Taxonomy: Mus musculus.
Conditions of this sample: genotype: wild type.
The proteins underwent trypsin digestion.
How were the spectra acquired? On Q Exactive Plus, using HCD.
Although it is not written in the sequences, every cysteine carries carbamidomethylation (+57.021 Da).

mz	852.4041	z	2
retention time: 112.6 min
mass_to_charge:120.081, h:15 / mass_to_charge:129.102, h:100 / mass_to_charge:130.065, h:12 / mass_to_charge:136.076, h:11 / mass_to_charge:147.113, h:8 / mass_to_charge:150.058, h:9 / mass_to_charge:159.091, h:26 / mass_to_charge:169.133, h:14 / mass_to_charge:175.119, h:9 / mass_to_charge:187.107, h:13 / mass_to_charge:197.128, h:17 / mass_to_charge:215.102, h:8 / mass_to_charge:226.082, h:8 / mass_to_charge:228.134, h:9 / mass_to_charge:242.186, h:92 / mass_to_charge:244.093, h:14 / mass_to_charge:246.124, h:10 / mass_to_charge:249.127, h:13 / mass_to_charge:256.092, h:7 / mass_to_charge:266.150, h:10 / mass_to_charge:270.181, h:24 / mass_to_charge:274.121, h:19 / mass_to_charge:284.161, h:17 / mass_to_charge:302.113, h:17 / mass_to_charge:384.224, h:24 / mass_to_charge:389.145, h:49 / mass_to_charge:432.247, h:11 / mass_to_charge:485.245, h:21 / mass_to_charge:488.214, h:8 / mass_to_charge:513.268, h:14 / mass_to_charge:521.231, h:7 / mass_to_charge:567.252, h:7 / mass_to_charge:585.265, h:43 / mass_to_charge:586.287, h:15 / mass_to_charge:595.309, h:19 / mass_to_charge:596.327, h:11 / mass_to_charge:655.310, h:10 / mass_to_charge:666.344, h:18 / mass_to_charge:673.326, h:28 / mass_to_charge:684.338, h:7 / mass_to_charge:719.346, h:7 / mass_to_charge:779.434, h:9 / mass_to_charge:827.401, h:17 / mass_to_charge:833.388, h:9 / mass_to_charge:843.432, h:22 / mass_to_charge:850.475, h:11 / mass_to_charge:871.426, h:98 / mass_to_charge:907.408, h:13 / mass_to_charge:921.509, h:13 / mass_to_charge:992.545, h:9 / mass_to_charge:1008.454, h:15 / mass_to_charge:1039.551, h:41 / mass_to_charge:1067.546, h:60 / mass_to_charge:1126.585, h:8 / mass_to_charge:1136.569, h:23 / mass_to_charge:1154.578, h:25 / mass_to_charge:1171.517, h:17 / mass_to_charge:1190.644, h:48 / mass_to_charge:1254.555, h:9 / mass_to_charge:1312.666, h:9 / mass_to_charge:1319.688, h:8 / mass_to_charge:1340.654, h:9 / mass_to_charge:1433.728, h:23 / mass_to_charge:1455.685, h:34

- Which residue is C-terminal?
  Methionine [M].

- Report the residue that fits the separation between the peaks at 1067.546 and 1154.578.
  The distance between the peaks is 87.032, which fits the residue mass of serine (S), 87.032.

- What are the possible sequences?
  NRVDTSPTPVSWDVM, confident, 99%

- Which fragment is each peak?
  150.058: y1, 159.091: immonium W, 249.127: y2, 266.150: int(PVS-H2O), 284.161: int(PVS), 389.145: int(SWD), 485.245: b4, 488.214: int(VSWD), 585.265: int(PVSWD), 655.310: b6-H2O, 673.326: b6, 684.338: int(PVSWDV), 719.346: b13-H2O++, 833.388: y7, 843.432: a8, 871.426: b8, 1039.551: a10, 1067.546: b10, 1126.585: a11, 1136.569: b11-H2O, 1154.578: b11, 1312.666: a12, 1340.654: b12, 1455.685: b13

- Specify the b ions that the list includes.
  b4, b6, b8, b10, b11, b12 and b13.

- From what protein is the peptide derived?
  NADH dehydrogenase [ubiquinone] 1 beta subcomplex subunit 8, mitochondrial (Ndufb8, Q9D6J5), residues 115 to 129 (other genes whose proteins hold it: 1).

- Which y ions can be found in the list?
  y1, y2 and y7.